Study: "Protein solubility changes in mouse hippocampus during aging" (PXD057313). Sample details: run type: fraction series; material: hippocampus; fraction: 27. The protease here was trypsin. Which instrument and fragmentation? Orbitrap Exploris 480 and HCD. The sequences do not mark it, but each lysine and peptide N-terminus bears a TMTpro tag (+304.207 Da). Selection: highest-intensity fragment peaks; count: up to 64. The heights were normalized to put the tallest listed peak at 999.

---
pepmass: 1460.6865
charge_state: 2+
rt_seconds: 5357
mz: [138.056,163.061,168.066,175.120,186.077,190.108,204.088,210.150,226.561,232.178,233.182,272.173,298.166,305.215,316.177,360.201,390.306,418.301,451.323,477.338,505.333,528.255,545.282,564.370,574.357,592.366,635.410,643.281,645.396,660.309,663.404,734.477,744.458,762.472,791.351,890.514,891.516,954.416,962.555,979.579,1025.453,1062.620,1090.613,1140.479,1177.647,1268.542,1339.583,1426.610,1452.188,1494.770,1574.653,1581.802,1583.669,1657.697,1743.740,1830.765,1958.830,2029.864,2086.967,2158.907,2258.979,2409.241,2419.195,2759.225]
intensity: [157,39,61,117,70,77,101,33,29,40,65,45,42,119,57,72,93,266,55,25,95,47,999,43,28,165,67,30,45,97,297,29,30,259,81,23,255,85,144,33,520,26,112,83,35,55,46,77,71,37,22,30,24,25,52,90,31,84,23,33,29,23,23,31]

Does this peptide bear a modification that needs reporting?
No, none.

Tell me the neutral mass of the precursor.
The expression (m/z − 1.00728) × 2 evaluates to 2919.358 Da.

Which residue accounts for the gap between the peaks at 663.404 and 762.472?
Observed difference: 99.068. Matching residue: valine (V). Residue mass: 99.068.

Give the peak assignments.
y1 +R at 175.120 | y3 +GQ at 360.201 | y5 +GQ at 545.282 | y6 +D at 660.309 | y7 +M at 791.351 | y8 +Y at 954.416 | y9 +A at 1025.453 | y10 +D at 1140.479 | y11 +Q at 1268.542 | y12 +A at 1339.583 | y13 +S at 1426.610 | y16 +STE at 1743.740 | y17 +S at 1830.765 | y18 +Q at 1958.830 | y19 +A at 2029.864 | y20 +E at 2158.907 | b1 +L at 418.301 | b2 +S at 505.333 | b3 +S at 592.366 | b4 +A at 663.404 | b5 +V at 762.472 | b6 +E at 891.516 | b7 +A at 962.555 | b8 +Q at 1090.613 | b9 +S at 1177.647 | b12 +STE at 1494.770 | b13 +S at 1581.802 | y5-17 at 528.255 | y6-17 at 643.281 | b3-18 at 574.357 | b4-18 at 645.396 | b5-18 at 744.458 | a1 at 390.306 | a2 at 477.338 | a3 at 564.370 | a4 at 635.410 | a5 at 734.477 | a8 at 1062.620 | precursor-17(2+) at 1452.188 | whole tag at 305.215

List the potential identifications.
LSSAVEAQSSTESAQDAYMDGQGQR [confident, 99%]